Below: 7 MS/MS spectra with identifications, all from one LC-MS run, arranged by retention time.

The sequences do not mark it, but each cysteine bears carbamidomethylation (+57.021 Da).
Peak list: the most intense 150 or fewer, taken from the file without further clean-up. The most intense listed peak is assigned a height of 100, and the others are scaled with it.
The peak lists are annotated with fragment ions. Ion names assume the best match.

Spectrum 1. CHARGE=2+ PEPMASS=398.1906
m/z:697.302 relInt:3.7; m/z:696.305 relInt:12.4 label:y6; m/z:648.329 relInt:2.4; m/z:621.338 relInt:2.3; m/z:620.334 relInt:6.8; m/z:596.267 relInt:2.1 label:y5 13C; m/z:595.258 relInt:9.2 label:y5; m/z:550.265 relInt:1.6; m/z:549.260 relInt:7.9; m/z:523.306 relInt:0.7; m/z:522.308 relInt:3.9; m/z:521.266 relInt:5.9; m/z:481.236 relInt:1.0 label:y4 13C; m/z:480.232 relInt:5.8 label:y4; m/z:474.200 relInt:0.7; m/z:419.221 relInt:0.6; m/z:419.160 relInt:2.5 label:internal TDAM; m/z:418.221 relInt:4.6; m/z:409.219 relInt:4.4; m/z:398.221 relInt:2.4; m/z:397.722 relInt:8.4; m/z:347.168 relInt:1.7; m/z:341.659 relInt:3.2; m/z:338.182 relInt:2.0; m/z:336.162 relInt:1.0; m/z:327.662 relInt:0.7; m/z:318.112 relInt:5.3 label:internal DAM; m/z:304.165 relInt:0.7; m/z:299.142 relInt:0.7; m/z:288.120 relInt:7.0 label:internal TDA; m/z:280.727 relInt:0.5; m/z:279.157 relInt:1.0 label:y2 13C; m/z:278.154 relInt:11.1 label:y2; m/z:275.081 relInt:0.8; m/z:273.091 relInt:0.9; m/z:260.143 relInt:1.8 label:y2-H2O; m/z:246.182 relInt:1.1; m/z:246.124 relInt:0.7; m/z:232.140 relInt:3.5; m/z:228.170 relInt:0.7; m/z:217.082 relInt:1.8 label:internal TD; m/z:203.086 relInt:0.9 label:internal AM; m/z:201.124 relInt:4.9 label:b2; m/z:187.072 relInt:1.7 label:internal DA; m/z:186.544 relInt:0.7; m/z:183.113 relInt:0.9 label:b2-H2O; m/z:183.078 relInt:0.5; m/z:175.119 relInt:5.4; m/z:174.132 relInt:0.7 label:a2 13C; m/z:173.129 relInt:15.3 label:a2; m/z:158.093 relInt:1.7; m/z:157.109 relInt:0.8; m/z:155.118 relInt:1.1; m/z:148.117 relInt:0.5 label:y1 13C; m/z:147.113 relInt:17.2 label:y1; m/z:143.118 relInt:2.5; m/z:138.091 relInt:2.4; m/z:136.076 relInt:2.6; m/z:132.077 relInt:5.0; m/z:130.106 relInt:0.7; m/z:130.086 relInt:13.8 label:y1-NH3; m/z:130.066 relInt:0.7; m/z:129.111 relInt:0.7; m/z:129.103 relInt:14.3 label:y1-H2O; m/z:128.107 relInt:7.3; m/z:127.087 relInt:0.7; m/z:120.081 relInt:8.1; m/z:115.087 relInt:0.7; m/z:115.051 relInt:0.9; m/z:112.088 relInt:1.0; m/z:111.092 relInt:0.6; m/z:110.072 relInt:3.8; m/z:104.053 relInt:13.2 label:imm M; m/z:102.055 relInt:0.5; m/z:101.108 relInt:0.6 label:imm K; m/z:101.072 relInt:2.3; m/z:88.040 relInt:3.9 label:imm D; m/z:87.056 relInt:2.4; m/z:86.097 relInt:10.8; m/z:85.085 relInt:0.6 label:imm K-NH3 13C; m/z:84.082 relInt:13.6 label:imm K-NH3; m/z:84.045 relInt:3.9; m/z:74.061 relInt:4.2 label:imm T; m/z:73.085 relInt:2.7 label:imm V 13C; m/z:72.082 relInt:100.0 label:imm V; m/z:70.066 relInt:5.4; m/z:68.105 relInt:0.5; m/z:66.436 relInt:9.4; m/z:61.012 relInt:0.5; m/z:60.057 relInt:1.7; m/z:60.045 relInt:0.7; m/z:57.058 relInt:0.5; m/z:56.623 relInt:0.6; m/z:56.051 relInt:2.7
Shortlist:
#1 VTDAMMK (0.99)
Chemical formula: C32H58N8O11S2; Explained intensity: 62%; Backbone bonds with an ion: 5 of 6; Source protein: DNA-directed RNA polymerase subunit beta' (rpoC, A1B017); Organism: Paracoccus denitrificans

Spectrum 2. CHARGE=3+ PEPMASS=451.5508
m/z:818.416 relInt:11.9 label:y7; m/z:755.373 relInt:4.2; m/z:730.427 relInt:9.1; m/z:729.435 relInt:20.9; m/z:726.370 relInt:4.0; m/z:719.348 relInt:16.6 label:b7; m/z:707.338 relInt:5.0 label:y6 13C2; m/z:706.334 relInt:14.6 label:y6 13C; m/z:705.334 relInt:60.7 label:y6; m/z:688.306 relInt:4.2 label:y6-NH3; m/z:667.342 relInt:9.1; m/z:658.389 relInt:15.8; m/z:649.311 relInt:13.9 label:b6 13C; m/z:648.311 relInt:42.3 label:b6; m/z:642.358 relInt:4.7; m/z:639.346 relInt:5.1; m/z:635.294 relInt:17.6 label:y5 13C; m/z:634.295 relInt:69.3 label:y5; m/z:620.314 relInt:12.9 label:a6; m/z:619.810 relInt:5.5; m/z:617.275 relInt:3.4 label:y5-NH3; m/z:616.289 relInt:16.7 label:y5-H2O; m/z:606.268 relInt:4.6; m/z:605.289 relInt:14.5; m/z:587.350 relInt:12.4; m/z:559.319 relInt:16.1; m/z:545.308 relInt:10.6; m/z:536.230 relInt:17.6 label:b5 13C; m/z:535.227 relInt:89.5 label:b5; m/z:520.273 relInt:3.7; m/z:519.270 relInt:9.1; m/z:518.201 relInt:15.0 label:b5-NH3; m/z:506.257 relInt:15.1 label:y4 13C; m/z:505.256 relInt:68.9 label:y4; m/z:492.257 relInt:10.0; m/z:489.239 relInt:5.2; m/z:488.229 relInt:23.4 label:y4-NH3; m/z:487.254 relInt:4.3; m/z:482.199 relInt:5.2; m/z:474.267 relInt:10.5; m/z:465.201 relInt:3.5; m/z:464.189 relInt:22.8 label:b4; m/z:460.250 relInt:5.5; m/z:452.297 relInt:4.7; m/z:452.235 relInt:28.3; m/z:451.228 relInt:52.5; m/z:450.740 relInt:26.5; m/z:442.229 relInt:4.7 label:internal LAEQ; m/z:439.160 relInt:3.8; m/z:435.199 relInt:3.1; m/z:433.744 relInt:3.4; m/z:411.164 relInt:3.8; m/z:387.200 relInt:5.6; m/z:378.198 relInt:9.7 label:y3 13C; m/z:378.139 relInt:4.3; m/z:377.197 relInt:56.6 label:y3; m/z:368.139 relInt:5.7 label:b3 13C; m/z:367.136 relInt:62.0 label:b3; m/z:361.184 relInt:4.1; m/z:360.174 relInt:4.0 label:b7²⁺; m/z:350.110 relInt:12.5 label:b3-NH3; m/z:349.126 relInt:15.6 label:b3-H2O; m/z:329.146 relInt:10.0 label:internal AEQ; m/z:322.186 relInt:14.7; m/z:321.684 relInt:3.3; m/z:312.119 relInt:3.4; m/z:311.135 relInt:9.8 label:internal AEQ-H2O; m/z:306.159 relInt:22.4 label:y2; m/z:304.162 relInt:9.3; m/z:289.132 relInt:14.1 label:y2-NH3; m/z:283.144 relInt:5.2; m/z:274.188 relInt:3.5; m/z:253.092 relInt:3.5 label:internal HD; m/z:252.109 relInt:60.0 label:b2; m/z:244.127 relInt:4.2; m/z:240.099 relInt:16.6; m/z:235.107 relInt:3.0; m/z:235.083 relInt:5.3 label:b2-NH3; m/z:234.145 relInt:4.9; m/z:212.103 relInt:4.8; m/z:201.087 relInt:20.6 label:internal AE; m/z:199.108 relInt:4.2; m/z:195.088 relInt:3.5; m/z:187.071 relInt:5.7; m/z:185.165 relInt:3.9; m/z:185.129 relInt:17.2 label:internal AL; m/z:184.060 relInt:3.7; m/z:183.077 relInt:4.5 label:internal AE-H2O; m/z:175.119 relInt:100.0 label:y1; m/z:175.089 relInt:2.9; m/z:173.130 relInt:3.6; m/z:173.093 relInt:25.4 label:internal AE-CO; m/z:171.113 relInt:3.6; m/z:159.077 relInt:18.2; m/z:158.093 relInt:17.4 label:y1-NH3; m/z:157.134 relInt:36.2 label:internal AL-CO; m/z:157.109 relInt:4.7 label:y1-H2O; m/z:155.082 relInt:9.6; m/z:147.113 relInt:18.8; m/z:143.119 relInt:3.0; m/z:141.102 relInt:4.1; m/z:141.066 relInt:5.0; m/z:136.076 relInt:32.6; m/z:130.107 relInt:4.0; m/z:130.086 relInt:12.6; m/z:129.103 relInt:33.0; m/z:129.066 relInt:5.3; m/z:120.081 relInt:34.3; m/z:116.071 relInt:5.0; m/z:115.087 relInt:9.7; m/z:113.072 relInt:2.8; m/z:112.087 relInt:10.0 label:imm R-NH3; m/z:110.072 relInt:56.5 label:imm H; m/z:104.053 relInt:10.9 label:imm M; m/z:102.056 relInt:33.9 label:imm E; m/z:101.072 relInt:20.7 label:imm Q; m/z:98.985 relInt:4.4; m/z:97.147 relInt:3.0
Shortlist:
#1 NHDPALAEQAMR (0.99)
Chemical formula: C55H89N19O19S; Explained intensity: 65%; Backbone bonds with an ion: 10 of 11; Source protein: Transcriptional regulator, GntR family (Pden_5067, A1BC83); Organism: Paracoccus denitrificans

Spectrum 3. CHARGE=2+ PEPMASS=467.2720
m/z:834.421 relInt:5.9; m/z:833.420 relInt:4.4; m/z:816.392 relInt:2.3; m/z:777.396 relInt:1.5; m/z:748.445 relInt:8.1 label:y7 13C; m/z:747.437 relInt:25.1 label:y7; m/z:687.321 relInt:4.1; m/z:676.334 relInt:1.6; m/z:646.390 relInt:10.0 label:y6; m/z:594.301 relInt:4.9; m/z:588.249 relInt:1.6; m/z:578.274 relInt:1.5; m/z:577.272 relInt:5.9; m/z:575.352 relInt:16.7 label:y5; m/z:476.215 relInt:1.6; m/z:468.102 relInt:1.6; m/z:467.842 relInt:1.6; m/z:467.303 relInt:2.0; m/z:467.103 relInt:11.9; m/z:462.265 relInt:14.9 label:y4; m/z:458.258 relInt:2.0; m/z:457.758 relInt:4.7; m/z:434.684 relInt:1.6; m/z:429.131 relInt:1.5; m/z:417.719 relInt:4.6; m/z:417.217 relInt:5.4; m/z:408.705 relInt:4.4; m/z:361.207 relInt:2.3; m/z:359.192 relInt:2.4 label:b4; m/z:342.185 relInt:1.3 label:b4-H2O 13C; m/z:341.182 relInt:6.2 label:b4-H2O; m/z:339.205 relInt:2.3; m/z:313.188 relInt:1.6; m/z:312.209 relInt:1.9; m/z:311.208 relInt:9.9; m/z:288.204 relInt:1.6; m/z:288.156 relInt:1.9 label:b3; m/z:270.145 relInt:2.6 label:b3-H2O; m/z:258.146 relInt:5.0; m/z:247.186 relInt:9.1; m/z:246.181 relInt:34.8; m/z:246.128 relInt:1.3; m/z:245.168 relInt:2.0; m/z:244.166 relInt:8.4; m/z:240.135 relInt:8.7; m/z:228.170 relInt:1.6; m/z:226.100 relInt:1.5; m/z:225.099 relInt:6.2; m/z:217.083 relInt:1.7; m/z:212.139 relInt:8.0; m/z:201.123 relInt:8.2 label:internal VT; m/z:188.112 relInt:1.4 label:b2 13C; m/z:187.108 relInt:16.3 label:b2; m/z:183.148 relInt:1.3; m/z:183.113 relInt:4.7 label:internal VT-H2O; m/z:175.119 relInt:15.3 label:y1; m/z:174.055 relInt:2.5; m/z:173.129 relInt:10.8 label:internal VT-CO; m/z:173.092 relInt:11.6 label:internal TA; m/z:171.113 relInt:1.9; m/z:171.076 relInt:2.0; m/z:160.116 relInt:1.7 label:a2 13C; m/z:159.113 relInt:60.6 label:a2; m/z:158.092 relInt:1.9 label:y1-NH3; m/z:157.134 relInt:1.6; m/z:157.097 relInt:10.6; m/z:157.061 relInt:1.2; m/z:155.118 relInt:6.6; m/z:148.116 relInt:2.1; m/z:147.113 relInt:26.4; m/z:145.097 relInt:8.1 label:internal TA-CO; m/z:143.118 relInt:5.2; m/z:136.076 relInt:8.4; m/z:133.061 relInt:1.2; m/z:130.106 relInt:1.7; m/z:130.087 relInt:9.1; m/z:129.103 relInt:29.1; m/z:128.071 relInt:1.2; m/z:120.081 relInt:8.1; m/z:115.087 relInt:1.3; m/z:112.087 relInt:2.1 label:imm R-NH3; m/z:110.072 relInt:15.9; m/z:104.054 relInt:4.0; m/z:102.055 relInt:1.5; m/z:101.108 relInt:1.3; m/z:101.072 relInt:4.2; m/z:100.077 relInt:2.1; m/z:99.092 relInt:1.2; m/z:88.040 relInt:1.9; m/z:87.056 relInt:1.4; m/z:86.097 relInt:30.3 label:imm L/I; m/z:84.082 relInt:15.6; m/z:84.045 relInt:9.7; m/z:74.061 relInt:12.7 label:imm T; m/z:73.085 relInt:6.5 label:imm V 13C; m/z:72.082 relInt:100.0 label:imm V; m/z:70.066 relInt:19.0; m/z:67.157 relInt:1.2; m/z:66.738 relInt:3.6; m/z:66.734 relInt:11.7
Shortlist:
#1 SVTALSTVR (0.99)
Chemical formula: C39H72N12O14; Explained intensity: 49%; Backbone bonds with an ion: 5 of 8; Source protein: ABC transporter related protein (Pden_1804, A1B307); Organism: Paracoccus denitrificans

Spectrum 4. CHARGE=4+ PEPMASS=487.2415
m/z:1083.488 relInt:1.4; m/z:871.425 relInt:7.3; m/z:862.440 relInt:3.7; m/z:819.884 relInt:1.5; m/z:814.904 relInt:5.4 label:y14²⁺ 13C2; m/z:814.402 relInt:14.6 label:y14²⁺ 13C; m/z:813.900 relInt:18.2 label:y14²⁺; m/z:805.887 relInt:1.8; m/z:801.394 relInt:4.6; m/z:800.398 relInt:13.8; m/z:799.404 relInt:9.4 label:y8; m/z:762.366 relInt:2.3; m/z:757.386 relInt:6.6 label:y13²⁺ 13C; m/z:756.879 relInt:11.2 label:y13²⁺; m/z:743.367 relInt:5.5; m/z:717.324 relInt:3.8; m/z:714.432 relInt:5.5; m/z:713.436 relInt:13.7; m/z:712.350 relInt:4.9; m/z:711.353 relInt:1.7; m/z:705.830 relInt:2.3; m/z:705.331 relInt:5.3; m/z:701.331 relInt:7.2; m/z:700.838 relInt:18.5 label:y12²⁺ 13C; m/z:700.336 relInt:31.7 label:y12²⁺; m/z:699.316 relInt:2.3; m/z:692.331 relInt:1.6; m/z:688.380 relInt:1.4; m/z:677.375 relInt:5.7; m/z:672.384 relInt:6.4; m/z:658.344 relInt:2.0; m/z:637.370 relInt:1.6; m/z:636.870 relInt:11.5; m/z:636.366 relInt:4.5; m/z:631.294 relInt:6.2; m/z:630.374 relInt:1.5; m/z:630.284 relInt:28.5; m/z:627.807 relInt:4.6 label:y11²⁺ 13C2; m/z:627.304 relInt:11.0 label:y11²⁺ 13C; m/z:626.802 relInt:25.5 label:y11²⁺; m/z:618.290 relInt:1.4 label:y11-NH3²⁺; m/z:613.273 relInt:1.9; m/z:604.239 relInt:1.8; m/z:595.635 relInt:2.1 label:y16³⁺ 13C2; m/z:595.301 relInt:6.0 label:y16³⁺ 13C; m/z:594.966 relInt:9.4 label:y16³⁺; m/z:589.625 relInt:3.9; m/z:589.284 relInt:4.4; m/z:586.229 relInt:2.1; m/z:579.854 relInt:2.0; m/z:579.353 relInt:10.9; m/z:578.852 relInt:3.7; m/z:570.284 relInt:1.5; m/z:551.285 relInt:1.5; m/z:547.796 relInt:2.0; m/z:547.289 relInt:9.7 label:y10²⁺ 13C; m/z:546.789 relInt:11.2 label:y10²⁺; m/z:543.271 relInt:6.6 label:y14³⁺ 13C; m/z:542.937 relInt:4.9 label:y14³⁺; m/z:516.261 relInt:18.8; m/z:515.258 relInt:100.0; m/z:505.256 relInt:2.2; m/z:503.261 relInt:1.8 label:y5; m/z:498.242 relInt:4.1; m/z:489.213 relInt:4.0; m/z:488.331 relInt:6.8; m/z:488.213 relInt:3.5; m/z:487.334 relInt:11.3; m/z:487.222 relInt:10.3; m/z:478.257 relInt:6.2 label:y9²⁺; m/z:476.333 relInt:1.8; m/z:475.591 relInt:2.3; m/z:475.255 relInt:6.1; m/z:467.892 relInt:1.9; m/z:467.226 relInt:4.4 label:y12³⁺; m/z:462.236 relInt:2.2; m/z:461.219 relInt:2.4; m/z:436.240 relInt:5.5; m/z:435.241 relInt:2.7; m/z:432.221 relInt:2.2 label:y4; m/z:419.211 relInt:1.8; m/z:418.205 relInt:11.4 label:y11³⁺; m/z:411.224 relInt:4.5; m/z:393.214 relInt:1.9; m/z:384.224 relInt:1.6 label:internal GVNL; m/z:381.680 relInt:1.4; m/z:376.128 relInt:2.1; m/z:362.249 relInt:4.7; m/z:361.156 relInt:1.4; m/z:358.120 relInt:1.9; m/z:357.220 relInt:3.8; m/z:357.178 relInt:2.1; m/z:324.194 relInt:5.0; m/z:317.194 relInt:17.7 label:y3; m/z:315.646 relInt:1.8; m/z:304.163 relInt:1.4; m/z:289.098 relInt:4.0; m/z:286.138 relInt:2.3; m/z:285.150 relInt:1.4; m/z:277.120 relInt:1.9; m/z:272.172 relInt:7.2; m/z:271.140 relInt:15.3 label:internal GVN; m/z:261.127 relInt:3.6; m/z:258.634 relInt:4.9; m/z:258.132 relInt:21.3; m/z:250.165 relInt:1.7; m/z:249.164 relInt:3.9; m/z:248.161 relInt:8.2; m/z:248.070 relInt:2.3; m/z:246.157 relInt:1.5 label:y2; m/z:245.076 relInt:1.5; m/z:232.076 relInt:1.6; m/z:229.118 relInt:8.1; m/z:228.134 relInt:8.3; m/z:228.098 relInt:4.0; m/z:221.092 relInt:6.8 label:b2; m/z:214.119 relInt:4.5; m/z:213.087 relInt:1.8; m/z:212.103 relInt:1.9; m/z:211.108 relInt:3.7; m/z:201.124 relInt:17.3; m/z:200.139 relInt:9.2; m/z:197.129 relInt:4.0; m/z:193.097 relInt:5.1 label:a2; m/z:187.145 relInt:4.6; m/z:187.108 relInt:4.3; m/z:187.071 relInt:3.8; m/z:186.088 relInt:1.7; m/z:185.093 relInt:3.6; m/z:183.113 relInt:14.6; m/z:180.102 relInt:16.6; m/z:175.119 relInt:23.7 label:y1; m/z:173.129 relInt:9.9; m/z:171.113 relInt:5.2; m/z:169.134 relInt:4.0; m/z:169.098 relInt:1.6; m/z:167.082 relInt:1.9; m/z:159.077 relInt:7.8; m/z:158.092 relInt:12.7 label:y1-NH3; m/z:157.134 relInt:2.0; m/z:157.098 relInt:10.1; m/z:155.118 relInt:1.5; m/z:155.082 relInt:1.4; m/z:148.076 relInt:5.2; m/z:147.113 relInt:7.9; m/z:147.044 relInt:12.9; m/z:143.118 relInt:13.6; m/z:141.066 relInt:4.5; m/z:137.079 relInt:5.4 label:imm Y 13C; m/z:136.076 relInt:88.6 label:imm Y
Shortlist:
#1 YGVNLFCHRPAQADAAR (0.99)
Chemical formula: C84H128N28O24S; Explained intensity: 38%; Backbone bonds with an ion: 14 of 16; Source protein: Propionate 3-nitronate monooxygenase (Pden_3785, A1B8K7); Organism: Paracoccus denitrificans

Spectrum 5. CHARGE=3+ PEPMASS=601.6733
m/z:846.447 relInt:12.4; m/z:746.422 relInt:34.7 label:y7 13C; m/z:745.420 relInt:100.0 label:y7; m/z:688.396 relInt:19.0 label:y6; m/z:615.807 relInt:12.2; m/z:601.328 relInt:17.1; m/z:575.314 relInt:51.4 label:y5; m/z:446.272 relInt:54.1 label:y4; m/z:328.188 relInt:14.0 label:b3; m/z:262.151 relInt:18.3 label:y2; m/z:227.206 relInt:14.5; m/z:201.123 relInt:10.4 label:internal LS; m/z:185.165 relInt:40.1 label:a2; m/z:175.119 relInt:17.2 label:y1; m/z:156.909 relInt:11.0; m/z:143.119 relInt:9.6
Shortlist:
#1 VLDLFAGTGALGLEALSR (0.90)
Chemical formula: C81H135N21O25; Explained intensity: 82%; Backbone bonds with an ion: 7 of 17; Source protein: Putative methyltransferase (Pden_2323, A1B4H0); Organism: Paracoccus denitrificans

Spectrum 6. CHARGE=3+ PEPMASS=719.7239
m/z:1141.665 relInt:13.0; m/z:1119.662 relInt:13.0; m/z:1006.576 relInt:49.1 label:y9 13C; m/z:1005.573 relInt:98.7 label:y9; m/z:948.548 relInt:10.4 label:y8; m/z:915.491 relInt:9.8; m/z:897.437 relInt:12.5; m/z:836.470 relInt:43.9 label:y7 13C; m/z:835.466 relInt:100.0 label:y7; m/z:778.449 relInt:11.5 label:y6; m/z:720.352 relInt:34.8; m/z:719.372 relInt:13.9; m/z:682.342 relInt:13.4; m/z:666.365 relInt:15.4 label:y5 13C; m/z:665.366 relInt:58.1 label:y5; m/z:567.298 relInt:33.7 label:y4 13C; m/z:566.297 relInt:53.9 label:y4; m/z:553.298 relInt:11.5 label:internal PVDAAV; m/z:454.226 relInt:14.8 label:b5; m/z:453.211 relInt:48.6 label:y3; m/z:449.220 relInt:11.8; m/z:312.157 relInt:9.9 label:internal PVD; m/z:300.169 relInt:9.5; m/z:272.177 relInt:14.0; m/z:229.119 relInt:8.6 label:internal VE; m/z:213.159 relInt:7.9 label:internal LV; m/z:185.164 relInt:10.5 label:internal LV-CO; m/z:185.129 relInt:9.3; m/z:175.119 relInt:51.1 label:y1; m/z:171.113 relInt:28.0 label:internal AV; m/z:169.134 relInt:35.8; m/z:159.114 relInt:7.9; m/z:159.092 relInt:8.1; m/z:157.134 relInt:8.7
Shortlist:
#1 AAPVDAAVENTLGLGLVLYDR (0.90)
Chemical formula: C96H157N25O31; Explained intensity: 76%; Backbone bonds with an ion: 9 of 20; Source protein: NADH-quinone oxidoreductase chain 10 (nqo10, P29922); Organism: Paracoccus denitrificans

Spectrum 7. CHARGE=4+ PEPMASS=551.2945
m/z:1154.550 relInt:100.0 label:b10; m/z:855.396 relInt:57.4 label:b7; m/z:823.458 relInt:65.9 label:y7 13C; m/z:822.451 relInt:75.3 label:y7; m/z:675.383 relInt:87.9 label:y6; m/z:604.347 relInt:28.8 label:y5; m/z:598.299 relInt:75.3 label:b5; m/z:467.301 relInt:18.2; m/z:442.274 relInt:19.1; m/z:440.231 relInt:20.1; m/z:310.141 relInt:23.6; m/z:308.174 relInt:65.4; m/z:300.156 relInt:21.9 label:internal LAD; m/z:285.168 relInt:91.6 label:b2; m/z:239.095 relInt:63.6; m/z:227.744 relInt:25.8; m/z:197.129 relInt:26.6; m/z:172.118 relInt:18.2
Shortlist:
#1 RQPTDQELADLLFAWTVAK (0.90)
Chemical formula: C100H156N26O30; Explained intensity: 68%; Backbone bonds with an ion: 7 of 18; Source protein: Bifunctional purine biosynthesis protein PurH (purH, A1B5K8); Organism: Paracoccus denitrificans

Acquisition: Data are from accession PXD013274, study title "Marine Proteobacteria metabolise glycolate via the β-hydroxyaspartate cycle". Organism(s): Paracoccus denitrificans PD1222. Protease for the digest: trypsin. Acquired on Q Exactive.